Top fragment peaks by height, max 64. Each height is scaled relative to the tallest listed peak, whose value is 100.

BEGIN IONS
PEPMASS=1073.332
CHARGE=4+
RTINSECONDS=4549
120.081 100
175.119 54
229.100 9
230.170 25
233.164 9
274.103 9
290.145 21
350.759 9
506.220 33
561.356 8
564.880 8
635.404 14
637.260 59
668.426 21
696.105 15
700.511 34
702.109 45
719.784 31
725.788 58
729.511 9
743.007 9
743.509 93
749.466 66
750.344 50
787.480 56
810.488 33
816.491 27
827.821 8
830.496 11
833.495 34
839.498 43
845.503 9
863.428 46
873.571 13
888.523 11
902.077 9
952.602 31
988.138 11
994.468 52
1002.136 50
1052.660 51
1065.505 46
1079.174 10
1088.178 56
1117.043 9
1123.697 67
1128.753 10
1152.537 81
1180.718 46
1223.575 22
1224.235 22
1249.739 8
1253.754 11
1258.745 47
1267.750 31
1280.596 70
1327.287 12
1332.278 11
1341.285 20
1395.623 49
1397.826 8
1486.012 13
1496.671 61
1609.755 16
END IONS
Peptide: (tmt)-LK(tmt)PAFIK(tmt)PYGTVTAANSSFLTDGASAMLIMSEDR
ID confidence: 99%
Modified residues: a TMT 6/10/11-plex tag on the N-terminus, a TMT 6/10/11-plex tag on K2 and a TMT 6/10/11-plex tag on K7; Chemical formula: C184[13C]12H316N43[15N]3O56S2; Calculated monoisotopic mass: 4289.3048 Da; Intensity explained: 86%; Backbone bonds with an ion: 27 of 33; From protein: Trifunctional enzyme subunit beta, mitochondrial (Hadhb, Q99JY0); Organism: Mus musculus; Measured neutral mass: 4289.299 Da; Order taken from the database: L1-K2, P3-I6, P8-Y9, S31-E32
Interpreted peaks: 120.081 (imm. F), 175.119 (y1), 230.170 (whole tag), 274.103 (int TDG), 290.145 (y2), 350.759 (b2²⁺), 506.220 (y4), 564.880 (b6²⁺), 635.404 (b11³⁺), 637.260 (y5), 668.426 (b12³⁺), 700.511 (b2), 702.109 (b13³⁺), 725.788 (b14³⁺), 743.509 (b7²⁺), 749.466 (b15³⁺), 750.344 (y6), 787.480 (b16³⁺), 816.491 (b17³⁺), 845.503 (b18³⁺), 863.428 (y7), 873.571 (b9²⁺), 902.077 (b10²⁺), 952.602 (b11²⁺), 994.468 (y8), 1002.136 (b12²⁺), 1052.660 (b13²⁺), 1065.505 (y9), 1079.174 (b14-H2O²⁺), 1088.178 (b14²⁺), 1123.697 (b15²⁺), 1128.753 (b6), 1152.537 (y10), 1180.718 (b16²⁺), 1223.575 (y11), 1224.235 (b17²⁺), 1258.745 (b18-H2O²⁺), 1267.750 (b18²⁺), 1280.596 (y12), 1332.278 (b19-H2O²⁺), 1341.285 (b19²⁺), 1395.623 (y13), 1397.826 (b20²⁺), 1486.012 (b7), 1496.671 (y14), 1609.755 (y15)

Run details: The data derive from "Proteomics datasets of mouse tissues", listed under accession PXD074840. The biological material was derived from Mus musculus. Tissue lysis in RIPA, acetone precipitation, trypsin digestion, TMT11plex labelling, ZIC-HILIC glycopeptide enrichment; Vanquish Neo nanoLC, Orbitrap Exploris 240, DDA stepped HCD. The sample: strain: C57BL/6N; sex: male and female mixed in TMT set. Protease used: trypsin. These are HCD spectra acquired on Orbitrap Exploris 240.